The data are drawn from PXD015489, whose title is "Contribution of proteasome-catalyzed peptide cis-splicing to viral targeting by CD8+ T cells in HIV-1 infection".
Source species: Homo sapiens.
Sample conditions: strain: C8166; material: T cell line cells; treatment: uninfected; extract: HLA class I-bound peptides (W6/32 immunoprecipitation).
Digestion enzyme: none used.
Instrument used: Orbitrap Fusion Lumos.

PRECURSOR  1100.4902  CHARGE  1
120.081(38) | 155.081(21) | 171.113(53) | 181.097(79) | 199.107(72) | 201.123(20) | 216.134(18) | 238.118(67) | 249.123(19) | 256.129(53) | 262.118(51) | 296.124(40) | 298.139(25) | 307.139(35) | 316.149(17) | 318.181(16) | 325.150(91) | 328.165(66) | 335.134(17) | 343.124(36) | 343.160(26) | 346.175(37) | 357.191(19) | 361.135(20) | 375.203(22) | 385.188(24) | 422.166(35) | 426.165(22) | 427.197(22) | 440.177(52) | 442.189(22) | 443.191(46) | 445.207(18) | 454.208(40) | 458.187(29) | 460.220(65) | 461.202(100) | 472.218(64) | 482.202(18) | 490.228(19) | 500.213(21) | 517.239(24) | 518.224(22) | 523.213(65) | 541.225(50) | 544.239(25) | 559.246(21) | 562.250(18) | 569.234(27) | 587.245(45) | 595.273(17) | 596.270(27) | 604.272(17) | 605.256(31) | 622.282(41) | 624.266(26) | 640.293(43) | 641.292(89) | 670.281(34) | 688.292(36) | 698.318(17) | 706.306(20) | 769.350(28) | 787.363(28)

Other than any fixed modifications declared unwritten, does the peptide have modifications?
No, there is none to report.

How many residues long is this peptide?
10 residues long.

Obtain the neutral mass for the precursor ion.
With 1.00728 as the proton mass, (m/z − 1.00728) × 1 = 1099.483 Da.

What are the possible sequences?
#1 VTDSGPTFNY	99%

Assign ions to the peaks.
{"120.081": "imm F", "201.123": "b2", "296.124": "y2", "316.149": "b3", "442.189": "b5-H2O", "443.191": "y3", "544.239": "y4", "624.266": "y5-NH3", "640.293": "b7-H2O", "641.292": "y5", "698.318": "y6", "787.363": "b8-H2O"}

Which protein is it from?
DNA topoisomerase 2-alpha (TOP2A, P11388), residues 1118 to 1127.

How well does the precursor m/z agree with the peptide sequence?
Using the theoretical m/z of 1100.4895, one obtains an error of +0.7 ppm.

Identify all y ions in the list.
y2, y3, y4, y5 and y6.